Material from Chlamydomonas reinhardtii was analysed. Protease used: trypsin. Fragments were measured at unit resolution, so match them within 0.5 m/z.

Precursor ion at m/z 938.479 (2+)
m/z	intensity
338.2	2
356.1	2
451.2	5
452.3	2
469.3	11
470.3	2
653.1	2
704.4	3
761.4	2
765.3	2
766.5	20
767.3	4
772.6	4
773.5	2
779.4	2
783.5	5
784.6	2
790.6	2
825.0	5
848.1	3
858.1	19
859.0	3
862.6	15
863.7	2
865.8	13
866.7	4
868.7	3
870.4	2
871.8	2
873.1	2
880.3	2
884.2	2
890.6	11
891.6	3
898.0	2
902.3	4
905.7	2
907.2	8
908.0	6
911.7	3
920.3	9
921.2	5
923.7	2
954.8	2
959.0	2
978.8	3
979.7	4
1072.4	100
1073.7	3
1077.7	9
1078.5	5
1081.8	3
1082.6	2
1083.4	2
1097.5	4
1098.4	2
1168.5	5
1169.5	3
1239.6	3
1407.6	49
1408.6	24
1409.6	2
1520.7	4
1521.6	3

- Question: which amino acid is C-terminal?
  Lysine (K)

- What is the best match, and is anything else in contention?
  1) LNKLPAAAC[+57.0215]GDMVMASVK	0.99

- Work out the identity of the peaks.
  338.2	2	b3-H2O+
356.1	2	b3+
451.2	5	b4-H2O+
452.3	2	none
469.3	11	b4+
470.3	2	b4+ 13C
653.1	2	none
704.4	3	y14++
761.4	2	none
765.3	2	none
766.5	20	none
767.3	4	none
772.6	4	none
773.5	2	none
779.4	2	b8+
783.5	5	none
784.6	2	none
790.6	2	none
825.0	5	y16++
848.1	3	none
858.1	19	none
859.0	3	none
862.6	15	none
863.7	2	none
865.8	13	b17++
866.7	4	none
868.7	3	none
870.4	2	none
871.8	2	none
873.1	2	y17-H2O++
880.3	2	none
884.2	2	none
890.6	11	none
891.6	3	none
898.0	2	none
902.3	4	none
905.7	2	none
907.2	8	none
908.0	6	none
911.7	3	none
920.3	9	y9-NH3+
921.2	5	y9-NH3+ 13C
923.7	2	none
954.8	2	none
959.0	2	none
978.8	3	none
979.7	4	none
1072.4	100	none
1073.7	3	none
1077.7	9	none
1078.5	5	none
1081.8	3	none
1082.6	2	none
1083.4	2	none
1097.5	4	y10+
1098.4	2	y10+ 13C
1168.5	5	y11+
1169.5	3	y11+ 13C
1239.6	3	y12+
1407.6	49	y14+
1408.6	24	y14+ 13C
1409.6	2	none
1520.7	4	y15+
1521.6	3	y15+ 13C